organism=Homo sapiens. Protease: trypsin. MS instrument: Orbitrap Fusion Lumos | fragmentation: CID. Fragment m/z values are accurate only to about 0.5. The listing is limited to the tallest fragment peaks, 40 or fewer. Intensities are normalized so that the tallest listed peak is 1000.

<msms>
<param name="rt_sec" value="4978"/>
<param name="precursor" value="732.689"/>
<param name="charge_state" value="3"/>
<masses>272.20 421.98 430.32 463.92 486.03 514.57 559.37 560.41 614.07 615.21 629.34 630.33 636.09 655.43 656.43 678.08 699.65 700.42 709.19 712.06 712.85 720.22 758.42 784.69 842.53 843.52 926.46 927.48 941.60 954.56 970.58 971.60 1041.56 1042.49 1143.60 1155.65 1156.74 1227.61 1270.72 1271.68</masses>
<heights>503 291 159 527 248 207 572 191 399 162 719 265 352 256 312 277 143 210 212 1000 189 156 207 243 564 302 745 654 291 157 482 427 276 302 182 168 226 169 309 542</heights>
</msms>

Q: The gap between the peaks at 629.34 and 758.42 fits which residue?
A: The gap equals 129.08 and corresponds to glutamate (E), which has a residue mass of 129.04.

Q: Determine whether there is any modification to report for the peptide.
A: Yes. To be listed: a TMT 6/10/11-plex tag on the N-terminus.

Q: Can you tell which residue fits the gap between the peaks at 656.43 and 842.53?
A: Gap of 186.10 observed, consistent with residue mass 186.08 for tryptophan (W).

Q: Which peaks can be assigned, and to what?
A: 272.20 = y2, 629.34 = y6, 758.42 = y7, 926.46 = y9, 463.92 = y9^2, 1041.56 = y10, 614.07 = y12^2, 678.08 = y13^2, 559.37 = b3, 656.43 = b4, 842.53 = b5, 421.98 = b5^2, 970.58 = b6, 486.03 = b6^2, 1155.65 = b8, 1270.72 = b9, 636.09 = b9^2, 720.22 = b11^2, 784.69 = b12^2, 560.41 = b3+i, 630.33 = y6+i, 843.52 = b5+i

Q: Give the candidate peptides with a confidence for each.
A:
1. (+229.16)-TLDPWQGQDPAEGGQDPR, 0.99

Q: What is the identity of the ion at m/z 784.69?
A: The peak at m/z 784.69 is b12^2: the first 12 residues (TLDPWQGQDPAE), charge 2+.

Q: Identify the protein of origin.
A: PAS domain-containing serine/threonine-protein kinase (PASK, Q96RG2), residues 421 to 438.

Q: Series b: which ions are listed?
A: b3, b4, b5, b6, b8, b9, b11 and b12.

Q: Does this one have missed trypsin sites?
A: No, none.